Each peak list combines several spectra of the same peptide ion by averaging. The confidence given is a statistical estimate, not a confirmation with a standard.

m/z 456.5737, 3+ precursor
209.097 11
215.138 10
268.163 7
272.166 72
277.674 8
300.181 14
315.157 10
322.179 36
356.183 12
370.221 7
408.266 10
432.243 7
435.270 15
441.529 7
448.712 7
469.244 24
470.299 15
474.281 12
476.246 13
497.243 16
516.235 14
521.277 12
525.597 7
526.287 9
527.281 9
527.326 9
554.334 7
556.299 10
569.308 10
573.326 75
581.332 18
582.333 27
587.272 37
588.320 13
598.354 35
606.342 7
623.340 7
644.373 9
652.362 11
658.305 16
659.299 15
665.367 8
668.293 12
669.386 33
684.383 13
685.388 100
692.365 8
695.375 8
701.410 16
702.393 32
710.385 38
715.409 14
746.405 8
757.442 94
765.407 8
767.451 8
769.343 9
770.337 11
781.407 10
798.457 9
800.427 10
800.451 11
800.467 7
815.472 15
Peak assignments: y2 (272.166); b6 (710.385); y5 (587.272); b3 (322.179); b5 (582.333); internal AHLF (469.244); y6 (658.305); b4 (435.270); y4 (516.235); b7 (781.407); y7-NH3 (769.343); b6-H2O (692.365); a5 (554.334)
Peptide: LAHLFQAAEDPR 99%
Elemental formula: C61H94N18O18 | Bond coverage: 7 of 11

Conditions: This sample is of Zea mays origin. Acquired with CID fragmentation.